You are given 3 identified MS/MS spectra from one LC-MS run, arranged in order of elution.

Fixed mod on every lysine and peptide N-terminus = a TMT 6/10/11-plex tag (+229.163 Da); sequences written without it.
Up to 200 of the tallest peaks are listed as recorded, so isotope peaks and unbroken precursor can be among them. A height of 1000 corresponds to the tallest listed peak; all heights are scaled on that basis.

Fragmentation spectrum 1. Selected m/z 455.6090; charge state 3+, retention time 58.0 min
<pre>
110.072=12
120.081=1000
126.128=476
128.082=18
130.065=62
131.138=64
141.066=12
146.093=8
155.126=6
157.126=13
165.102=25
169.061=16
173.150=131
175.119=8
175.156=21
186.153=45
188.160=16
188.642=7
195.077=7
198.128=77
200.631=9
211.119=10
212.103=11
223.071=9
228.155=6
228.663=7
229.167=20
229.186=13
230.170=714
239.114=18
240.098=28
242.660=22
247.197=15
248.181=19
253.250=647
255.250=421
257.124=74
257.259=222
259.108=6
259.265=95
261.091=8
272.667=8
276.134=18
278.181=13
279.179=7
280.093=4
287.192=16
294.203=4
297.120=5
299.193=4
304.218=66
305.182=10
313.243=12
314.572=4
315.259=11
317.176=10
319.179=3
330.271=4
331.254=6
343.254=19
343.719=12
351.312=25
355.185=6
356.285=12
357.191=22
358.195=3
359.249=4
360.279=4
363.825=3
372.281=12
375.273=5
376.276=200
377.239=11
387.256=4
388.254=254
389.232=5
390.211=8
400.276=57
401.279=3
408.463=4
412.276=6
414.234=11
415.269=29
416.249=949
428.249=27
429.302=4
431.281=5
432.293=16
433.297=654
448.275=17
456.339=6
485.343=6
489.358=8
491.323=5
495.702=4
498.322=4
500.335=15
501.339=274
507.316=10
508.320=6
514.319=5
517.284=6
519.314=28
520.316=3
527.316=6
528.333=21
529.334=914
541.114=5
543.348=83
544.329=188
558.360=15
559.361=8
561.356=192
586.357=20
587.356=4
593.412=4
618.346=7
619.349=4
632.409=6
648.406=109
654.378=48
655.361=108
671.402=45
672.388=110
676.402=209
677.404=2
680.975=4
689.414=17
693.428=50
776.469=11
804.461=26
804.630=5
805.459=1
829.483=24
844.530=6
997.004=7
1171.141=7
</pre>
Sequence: WLFQQGK
Conf.: 0.99
Modified residues: only the fixed ones
Chemical formula: C60[13C]8H103N13[15N]2O14
Observed mass: 1363.805 Da
Residues the ladder does not order: none
Matched peaks: 120.081 -> Imm-F | 126.128 -> tag reporter | 131.138 -> tag reporter | 188.642 -> y1 2+ | 230.170 -> whole tag | 257.124 -> int(QQ) | 272.667 -> y3-NH3 2+ | 276.134 -> int(FQ) | 359.249 -> y1-NH3 | 376.276 -> y1 | 388.254 -> a1 | 416.249 -> b1 | 433.297 -> y2 | 501.339 -> a2 | 529.334 -> b2 | 543.348 -> y3-H2O | 544.329 -> y3-NH3 | 561.356 -> y3 | 648.406 -> a3 | 671.402 -> y4-H2O | 672.388 -> y4-NH3 | 676.402 -> b3 | 677.404 -> b3 13C | 689.414 -> y4 | 776.469 -> a4 | 804.461 -> b4 | 805.459 -> b4 13C

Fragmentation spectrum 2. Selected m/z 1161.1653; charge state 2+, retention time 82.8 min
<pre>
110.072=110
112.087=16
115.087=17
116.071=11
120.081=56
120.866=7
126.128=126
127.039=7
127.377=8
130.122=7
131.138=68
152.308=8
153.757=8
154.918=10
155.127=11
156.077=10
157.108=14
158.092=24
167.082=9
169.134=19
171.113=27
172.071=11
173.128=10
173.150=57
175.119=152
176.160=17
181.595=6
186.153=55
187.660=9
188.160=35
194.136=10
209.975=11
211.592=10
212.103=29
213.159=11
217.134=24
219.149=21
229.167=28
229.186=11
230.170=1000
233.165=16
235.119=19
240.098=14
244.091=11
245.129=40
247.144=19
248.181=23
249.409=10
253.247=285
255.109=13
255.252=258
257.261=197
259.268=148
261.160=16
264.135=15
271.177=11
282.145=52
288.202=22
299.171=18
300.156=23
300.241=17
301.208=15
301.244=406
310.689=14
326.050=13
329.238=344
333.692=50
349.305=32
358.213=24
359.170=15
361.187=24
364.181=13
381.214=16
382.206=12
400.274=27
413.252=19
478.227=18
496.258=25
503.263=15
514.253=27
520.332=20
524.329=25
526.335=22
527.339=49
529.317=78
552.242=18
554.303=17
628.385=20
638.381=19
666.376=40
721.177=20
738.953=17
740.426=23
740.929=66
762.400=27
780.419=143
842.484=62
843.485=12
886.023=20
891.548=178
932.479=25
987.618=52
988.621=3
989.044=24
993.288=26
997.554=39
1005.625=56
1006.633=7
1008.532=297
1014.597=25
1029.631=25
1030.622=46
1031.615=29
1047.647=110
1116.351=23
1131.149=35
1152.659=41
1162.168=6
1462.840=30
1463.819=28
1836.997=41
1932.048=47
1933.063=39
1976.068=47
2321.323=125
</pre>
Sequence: VPTTVDFVADRPFLFVIR
Conf.: 0.90
Modified residues: only the fixed ones
Chemical formula: C108[13C]4H174N25[15N]O27
Observed mass: 2320.316 Da
Residues the ladder does not order: P2-T3, V5-D6, F7-D10, P12-V16
Matched peaks: 112.087 -> Imm-R-NH3 | 120.081 -> Imm-F | 126.128 -> tag reporter | 131.138 -> tag reporter | 157.108 -> y1-H2O | 158.092 -> y1-NH3 | 175.119 -> y1 | 230.170 -> whole tag | 271.177 -> y2-NH3 | 282.145 -> int(PTT-H2O) | 288.202 -> y2 | 300.156 -> int(PTT) | 301.244 -> a1 | 329.238 -> b1 | 358.213 -> int(PFL) | 514.253 -> int(PTTVD) | 527.339 -> b3 | 628.385 -> b4 | 740.426 -> y12 2+ | 842.484 -> b6 | 843.485 -> b6 13C | 891.548 -> y7 | 1030.622 -> y8-NH3 | 1047.647 -> y8 | 1152.659 -> p-NH3 2+ | 1976.068 -> y17-NH3 | 2321.323 -> p

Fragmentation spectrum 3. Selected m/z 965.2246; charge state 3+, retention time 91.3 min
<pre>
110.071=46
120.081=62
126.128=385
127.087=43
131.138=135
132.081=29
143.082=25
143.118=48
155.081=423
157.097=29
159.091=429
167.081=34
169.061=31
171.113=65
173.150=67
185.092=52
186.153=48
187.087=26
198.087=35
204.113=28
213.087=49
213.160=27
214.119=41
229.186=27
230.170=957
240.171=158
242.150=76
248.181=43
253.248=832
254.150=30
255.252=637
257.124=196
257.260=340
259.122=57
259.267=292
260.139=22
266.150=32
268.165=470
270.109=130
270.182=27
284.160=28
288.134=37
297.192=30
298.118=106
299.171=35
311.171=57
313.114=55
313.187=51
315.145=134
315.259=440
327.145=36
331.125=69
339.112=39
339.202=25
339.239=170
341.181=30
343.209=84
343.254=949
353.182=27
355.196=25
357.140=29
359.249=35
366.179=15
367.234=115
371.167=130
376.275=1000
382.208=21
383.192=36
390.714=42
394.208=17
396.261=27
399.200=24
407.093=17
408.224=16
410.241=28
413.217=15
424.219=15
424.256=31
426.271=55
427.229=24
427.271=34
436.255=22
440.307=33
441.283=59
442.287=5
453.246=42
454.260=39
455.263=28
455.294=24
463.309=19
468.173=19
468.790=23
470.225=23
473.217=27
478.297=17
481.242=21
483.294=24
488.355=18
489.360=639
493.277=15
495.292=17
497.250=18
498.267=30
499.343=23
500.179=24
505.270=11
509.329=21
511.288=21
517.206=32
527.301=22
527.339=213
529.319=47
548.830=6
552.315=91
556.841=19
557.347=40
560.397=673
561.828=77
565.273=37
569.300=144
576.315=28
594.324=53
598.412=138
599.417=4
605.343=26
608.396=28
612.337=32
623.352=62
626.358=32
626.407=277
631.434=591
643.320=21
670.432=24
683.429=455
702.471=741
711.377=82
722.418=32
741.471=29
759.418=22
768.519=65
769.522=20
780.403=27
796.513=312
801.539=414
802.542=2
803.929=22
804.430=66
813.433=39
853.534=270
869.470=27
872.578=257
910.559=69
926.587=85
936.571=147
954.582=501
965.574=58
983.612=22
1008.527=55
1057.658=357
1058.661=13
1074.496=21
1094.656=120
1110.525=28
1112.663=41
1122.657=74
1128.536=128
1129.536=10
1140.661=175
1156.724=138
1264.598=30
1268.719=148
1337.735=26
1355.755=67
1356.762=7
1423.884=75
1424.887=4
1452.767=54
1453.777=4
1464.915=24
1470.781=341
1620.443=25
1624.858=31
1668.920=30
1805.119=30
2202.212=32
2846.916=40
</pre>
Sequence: IPSVGLGTWQSDPGLVGQAVAAAIK
Conf.: 0.99
Modified residues: only the fixed ones
Chemical formula: C126[13C]8H219N31[15N]2O37
Observed mass: 2892.652 Da
Residues the ladder does not order: P13-G14, G17-Q18
Matched peaks: 126.128 -> tag reporter | 127.087 -> int(PG-CO) | 131.138 -> tag reporter | 143.082 -> int(AA) | 143.118 -> int(GL-CO) | 155.081 -> int(PG) | 157.097 -> int(VG) | 159.091 -> Imm-W | 167.081 -> int(PS-H2O) | 171.113 -> int(GL) | 185.092 -> int(PS) | 213.087 -> int(DP) | 213.160 -> int(LV) | 214.119 -> int(AAA) | 230.170 -> whole tag | 242.150 -> int(AVA) | 257.124 -> int(GQA) | 260.139 -> int(TW-CO) | 266.150 -> int(PSV-H2O) | 268.165 -> int(PGL) | 270.109 -> int(DPG) | 270.182 -> int(VGL) | 284.160 -> int(PSV) | 288.134 -> int(TW) | 299.171 -> int(QAV) | 313.114 -> int(QSD-H2O) | 313.187 -> int(AVAA) | 315.145 -> int(WQ) | 315.259 -> a1 | 331.125 -> int(QSD) | 341.181 -> int(PSVG) | 343.254 -> b1 | 357.140 -> int(SDPG) | 359.249 -> y1-NH3 | 367.234 -> int(PGLV) | 376.275 -> y1 | 383.192 -> int(DPGL) | 424.256 -> int(PGLVG) | 440.307 -> b2 | 473.217 -> int(GTWQ) | 489.360 -> y2 | 499.343 -> a3 | 509.329 -> b3-H2O | 511.288 -> int(PSVGLG) | 517.206 -> int(WQSD) | 527.339 -> b3 | 552.315 -> int(PGLVGQ) | 560.397 -> y3 | 598.412 -> a4 | 599.417 -> a4 13C | 608.396 -> b4-H2O | 626.407 -> b4 | 631.434 -> y4 | 683.429 -> b5 | 702.471 -> y5 | 768.519 -> a6 | 769.522 -> a6 13C | 796.513 -> b6 | 801.539 -> y6 | 802.542 -> y6 13C | 853.534 -> b7 | 872.578 -> y7 | 926.587 -> a8 | 936.571 -> b8-H2O | 954.582 -> b8 | 983.612 -> y8-NH3 | 1057.658 -> y9 | 1058.661 -> y9 13C | 1112.663 -> a9 | 1122.657 -> b9-H2O | 1140.661 -> b9 | 1156.724 -> y10 | 1268.719 -> b10 | 1337.735 -> b11-H2O | 1355.755 -> b11 | 1356.762 -> b11 13C | 1423.884 -> y13 | 1424.887 -> y13 13C | 1452.767 -> b12-H2O | 1453.777 -> b12-H2O 13C | 1470.781 -> b12 | 1624.858 -> b14

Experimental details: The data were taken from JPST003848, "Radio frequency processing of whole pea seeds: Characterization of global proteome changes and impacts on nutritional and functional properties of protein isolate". The sample originates from Lathyrus oleraceus subsp. oleraceus. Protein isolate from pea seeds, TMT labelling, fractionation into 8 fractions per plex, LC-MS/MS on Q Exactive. Sample details: material: seed protein isolate. Proteolysis was carried out with trypsin. Instrument: Q Exactive.